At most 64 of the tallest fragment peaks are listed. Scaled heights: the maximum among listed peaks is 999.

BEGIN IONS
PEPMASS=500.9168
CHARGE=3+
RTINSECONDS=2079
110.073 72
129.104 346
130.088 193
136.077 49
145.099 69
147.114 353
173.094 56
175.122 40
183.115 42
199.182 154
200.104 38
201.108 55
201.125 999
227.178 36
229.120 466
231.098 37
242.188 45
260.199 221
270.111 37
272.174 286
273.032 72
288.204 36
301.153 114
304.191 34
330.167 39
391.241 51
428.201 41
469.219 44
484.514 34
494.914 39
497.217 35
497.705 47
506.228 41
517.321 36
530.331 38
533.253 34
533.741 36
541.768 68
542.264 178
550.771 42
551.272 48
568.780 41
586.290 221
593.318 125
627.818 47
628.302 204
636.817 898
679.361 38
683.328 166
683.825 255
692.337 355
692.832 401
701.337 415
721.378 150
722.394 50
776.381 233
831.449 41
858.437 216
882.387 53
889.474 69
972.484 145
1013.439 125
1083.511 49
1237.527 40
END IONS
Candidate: VETAQNHQWM[+15.9949]LK
Match probability: 75%
Runners-up: VETAQNHQW[+15.9949]MLK 25%
The site of the modification is ambiguous.
Protein match: Intraflagellar transport protein 81 homolog (IFT81, Q8WYA0) | Protein's organism: Homo sapiens | Measured neutral mass: 1499.729 Da
Fragment assignments, assuming the first: 110.073 immonium H; 129.104 y1-H2O; 130.088 y1-NH3; 145.099 internal TA-CO; 147.114 y1; 173.094 internal TA; 200.104 internal AQ; 201.125 a2; 229.120 b2; 231.098 internal ET; 242.188 y2-H2O; 260.199 y2; 301.153 internal TAQ; 330.167 b3; 494.914 prec-H2O(3+); 542.264 y8-NH3(2+); 550.771 y8(2+); 551.272 y8(2+) iso1; 586.290 y9(2+); 593.318 y4; 627.818 y10-H2O(2+); 628.302 y10-NH3(2+); 636.817 y10(2+); 692.337 y11-H2O(2+); 692.832 y11-NH3(2+); 701.337 y11(2+); 721.378 y5; 858.437 y6; 972.484 y7; 1083.511 y8-NH3

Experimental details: Source organism: Homo sapiens. Digestion protease: trypsin. Fragmentation mode: HCD.